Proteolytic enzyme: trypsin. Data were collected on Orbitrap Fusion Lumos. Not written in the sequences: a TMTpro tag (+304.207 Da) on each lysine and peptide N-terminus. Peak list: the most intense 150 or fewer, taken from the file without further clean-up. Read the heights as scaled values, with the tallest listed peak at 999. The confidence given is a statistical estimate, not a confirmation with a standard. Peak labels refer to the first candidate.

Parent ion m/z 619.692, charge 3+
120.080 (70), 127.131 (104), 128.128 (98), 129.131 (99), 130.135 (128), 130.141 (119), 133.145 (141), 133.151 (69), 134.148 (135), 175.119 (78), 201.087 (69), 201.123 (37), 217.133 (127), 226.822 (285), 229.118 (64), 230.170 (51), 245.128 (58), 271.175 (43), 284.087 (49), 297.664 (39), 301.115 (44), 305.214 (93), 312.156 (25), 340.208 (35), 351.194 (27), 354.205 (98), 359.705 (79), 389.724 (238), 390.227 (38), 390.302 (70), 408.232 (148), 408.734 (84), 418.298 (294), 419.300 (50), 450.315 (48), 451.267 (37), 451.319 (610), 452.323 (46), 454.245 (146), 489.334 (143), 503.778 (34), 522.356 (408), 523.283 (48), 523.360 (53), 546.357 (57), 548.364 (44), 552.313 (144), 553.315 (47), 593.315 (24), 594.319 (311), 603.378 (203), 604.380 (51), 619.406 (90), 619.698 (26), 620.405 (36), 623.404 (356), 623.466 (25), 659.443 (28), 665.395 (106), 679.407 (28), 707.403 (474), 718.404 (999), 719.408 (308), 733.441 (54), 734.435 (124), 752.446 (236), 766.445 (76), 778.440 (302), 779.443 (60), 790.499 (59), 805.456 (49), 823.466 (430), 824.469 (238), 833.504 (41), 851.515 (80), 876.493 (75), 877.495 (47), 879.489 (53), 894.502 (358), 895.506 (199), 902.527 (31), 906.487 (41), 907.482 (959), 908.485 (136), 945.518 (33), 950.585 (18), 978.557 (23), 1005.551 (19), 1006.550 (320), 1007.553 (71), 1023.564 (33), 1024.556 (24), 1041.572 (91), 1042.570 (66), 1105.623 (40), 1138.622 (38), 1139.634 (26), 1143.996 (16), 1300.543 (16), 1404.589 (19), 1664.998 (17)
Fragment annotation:
451.319: y1
522.356: y2
623.404: y3
752.446: y4
851.515: y5
950.585: y6
523.283: b1
594.319: b2
707.403: b3
778.440: b4
907.482: b5
1006.550: b6
1105.623: b7
734.435: y4-H2O
833.504: y5-H2O
679.407: a3
879.489: a5
978.557: a6
201.087: AE internal
201.123: EV-CO internal
229.118: EV internal
305.214: whole tag
127.131: reporter
128.128: reporter
129.131: reporter
130.135: reporter
130.141: reporter
133.145: reporter
133.151: reporter
134.148: reporter
452.323: y1 13C
523.360: y2 13C
779.443: b4 13C
908.485: b5 13C
1007.553: b6 13C
Putative peptide: W[Dioxidation]ALAEVVETAK - 0.90
Mods: dioxidation on W1 | Molecular formula: C72[13C]14H139N15[15N]4O25 | Share of listed intensity explained: 47% | Bond coverage: 10 of 10 | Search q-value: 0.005 | Source protein: Small ribosomal subunit protein uS17 (rpsQ, Q6MJ23) | Position in protein: 78-88 | Precursor neutral mass: 1856.054 Da